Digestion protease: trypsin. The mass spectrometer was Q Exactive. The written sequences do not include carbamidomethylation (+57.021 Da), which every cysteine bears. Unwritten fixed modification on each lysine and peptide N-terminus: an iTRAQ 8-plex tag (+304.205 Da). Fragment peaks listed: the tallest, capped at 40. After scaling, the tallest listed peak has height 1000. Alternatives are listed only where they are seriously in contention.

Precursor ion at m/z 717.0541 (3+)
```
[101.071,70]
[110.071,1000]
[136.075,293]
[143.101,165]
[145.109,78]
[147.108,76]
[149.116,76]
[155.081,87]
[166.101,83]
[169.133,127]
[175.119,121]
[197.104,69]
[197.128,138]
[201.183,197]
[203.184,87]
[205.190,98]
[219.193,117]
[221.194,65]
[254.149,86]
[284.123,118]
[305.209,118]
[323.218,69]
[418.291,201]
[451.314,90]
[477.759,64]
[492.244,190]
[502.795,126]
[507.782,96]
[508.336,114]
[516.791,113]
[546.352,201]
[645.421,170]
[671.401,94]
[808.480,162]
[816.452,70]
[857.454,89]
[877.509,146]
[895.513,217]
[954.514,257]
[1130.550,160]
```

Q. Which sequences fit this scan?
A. IQVYSHYPGEYGK 99%

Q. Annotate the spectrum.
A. 451.314 (y(1) +K), 508.336 (y(2) +G), 671.401 (y(3) +Y), 857.454 (y(5) +GE), 954.514 (y(6) +P), 477.759 (y(6)^2), 418.291 (b(1) +I), 546.352 (b(2) +Q), 645.421 (b(3) +V), 808.480 (b(4) +Y), 895.513 (b(5) +S), 516.791 (b(6)^2 +H), 877.509 (b(5)-18), 507.782 (b(6)-18^2), 155.081 (int. PG), 284.123 (int. PGE), 101.071 (imm. Q), 110.071 (imm. H), 136.075 (imm. Y), 305.209 (cleaved tag)

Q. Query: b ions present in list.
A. b1, b2, b3, b4, b5 and b6.

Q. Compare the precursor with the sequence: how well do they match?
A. Calculation gives m/z 717.0561, hence an error of -2.8 ppm.